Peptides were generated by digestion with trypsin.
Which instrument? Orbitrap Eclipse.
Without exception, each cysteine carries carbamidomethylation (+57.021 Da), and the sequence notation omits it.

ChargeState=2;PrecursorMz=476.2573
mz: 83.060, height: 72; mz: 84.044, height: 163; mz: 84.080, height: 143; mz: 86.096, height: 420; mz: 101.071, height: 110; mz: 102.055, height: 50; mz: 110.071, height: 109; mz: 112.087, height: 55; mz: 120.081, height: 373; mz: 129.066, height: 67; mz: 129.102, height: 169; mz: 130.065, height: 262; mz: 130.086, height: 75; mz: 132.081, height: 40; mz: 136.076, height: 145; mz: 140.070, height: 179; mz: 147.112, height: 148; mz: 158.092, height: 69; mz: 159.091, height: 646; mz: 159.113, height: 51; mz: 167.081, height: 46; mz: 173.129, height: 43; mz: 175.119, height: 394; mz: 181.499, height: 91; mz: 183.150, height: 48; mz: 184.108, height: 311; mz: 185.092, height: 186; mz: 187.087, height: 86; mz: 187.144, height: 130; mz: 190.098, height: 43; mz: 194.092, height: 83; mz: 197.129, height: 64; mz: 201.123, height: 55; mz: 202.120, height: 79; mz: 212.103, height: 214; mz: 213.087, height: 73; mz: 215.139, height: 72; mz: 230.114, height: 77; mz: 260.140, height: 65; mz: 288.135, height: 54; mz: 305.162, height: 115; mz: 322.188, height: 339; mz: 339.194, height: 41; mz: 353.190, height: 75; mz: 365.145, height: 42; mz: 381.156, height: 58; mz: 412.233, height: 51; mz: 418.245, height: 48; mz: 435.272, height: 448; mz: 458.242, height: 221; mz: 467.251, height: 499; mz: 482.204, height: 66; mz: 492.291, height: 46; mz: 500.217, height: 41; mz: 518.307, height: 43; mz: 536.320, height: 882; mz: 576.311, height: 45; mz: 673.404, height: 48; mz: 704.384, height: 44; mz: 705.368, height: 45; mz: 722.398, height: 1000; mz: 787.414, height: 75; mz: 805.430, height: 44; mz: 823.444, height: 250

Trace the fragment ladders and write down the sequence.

For the precursor at m/z 476.2573 in charge state 2+, the neutral mass is 950.500 Da.

From a start of water plus a proton (19.018), the y ions read from the C-terminal end:
y1 175.119: +156.101 = R
y2 322.188: +147.069 = F
y3 435.272: +113.084 = L/I
y4 536.320: +101.048 = T
y5 722.398: +186.078 = W
y6 823.444: +101.046 = T
Last y -> MH+ (whole peptide): 128.06 = Q

The matched sequence, QTWTLFR, has a theoretical mass of 950.497 Da. The steps do not tell L from I, so the letters chosen there are not shown by the ladders.

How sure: 99%
Ion assignments:
Q-NH3 immonium 84.044
L/I immonium 86.096
a1 101.071
R-NH3 immonium 112.087
F immonium 120.081
y1-NH3 158.092
W immonium 159.091
y1 175.119
internal-TL-CO 187.144
internal-TL-H2O 197.129
a2 202.120
b2-H2O 212.103
b2-NH3 213.087
internal-TL 215.139
b2 230.114
internal-TW-CO 260.140
internal-TW 288.135
y2-NH3 305.162
y2 322.188
y5-NH3(2+) 353.190
y3-NH3 418.245
y3 435.272
p-H2O(2+) 467.251
b4-NH3 500.217
y4-H2O 518.307
y4 536.320
y5-H2O 704.384
y5-NH3 705.368
y5 722.398
y6-H2O 805.430
y6 823.444